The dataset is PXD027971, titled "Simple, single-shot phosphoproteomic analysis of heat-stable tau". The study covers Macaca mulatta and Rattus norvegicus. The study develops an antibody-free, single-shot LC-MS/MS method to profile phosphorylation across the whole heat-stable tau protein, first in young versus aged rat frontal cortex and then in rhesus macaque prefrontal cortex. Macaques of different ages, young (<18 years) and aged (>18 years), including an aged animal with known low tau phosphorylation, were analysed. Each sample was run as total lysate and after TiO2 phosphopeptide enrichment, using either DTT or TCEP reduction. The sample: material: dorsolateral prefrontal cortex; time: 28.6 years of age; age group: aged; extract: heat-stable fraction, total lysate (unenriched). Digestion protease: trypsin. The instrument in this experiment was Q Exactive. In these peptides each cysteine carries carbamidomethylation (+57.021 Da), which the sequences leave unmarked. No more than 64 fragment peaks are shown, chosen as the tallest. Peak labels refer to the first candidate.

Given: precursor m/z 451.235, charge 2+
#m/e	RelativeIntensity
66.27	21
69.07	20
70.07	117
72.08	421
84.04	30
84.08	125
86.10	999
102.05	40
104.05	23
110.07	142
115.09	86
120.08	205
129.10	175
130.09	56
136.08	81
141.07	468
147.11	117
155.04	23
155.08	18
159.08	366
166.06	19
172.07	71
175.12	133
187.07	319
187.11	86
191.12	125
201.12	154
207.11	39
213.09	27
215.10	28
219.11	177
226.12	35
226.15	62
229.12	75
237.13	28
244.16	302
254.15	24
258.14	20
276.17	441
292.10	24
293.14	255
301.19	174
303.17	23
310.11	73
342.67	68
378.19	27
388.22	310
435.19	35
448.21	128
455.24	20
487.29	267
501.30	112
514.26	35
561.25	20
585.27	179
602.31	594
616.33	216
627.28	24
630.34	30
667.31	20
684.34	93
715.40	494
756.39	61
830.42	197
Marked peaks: none
ID: not identified
Neutral mass: 900.455 Da